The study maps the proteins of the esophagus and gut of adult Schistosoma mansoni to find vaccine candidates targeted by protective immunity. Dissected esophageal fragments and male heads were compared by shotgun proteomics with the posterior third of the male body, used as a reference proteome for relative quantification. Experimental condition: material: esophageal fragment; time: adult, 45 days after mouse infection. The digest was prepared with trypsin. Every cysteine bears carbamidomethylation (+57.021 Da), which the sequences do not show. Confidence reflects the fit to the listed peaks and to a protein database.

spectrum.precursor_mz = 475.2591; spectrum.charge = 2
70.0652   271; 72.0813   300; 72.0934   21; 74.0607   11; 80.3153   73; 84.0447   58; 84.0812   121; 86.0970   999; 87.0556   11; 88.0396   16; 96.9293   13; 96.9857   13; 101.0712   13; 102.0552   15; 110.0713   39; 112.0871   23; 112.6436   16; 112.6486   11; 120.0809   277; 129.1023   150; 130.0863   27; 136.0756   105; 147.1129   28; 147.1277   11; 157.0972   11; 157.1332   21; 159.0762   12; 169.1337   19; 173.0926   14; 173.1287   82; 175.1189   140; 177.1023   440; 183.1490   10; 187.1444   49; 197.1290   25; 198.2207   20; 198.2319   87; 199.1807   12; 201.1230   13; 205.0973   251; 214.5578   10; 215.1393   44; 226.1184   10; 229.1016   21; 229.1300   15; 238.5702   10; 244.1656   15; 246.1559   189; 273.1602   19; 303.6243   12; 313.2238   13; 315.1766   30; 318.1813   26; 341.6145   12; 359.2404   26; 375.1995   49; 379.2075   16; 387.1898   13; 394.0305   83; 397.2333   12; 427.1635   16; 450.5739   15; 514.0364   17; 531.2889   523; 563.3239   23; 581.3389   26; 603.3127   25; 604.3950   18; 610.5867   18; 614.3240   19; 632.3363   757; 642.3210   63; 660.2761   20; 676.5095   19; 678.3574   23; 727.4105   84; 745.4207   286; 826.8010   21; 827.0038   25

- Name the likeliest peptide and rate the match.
  - GFLTGVEAR (confidence 0.99)

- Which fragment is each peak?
  72.08 (imm. V); 74.06 (imm. T); 84.04 (imm. E-H2O); 86.10 (imm. L/I); 102.06 (imm. E); 112.09 (imm. R-NH3); 120.08 (imm. F); 129.10 (internal GV-CO); 157.10 (internal GV); 159.08 (internal TG); 175.12 (y1); 177.10 (a2); 187.14 (internal LT-CO); 197.13 (internal LT-H2O); 205.10 (b2); 215.14 (internal LT); 229.13 (y2-NH3); 246.16 (y2); 318.18 (b3); 375.20 (y3); 387.19 (internal TGVE); 531.29 (y5); 614.32 (y6-H2O); 632.34 (y6); 727.41 (y7-H2O); 745.42 (y7)

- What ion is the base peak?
  For m/z 86.0970, the assignment is imm. L/I: the immonium ion of leucine or isoleucine.

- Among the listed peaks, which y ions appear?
  y1, y2, y3, y5, y6 and y7.

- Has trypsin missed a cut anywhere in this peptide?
  No.

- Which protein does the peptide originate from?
  Dynamin-associated protein, putative (A0A3Q0KML6), residues 165 to 173 (not unique: other genes encoding it, 2).